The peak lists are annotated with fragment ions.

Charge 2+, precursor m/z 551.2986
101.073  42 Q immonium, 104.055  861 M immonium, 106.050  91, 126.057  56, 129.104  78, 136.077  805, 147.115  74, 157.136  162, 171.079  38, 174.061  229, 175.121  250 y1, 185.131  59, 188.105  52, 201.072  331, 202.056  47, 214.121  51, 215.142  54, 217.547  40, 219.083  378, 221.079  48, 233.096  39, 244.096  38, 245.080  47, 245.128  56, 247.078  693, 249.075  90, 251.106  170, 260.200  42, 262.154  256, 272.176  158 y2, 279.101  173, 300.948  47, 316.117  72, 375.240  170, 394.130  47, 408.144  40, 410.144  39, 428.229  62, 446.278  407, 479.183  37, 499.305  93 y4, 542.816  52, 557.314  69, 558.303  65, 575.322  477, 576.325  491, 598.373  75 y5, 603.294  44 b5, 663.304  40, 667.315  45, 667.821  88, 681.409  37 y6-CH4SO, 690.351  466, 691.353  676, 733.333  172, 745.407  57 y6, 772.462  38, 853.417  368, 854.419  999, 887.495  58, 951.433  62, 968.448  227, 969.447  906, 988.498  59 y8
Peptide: IDQM(+15.99)VNIPR
Probability correct: 90%
Elemental formula: C46H80N14O15S | Precursor mass error: +16.2 ppm | Share of listed intensity explained: 14% | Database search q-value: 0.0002 | From protein: Thiamine pyrophosphate-dependent dehydrogenase E1 component subunit alpha (RAK27_09520, A0AAW9K5G8) | Residues: 190-198
Likely also present: MDYDEAISR (2+), giving b2 = 247.078 | y2 = 262.154 | y3 = 375.240 | b3 = 410.144 | y4 = 446.278 | y5 = 575.322 | y6 = 690.351 | y7 = 853.417 | y8 = 968.448

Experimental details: Recorded for this sample: material: bacterial cells; medium: meat simulation medium; time: exponential growth phase. Enzyme used for proteolysis: trypsin. Acquisition: HCD on Q Exactive HF-X.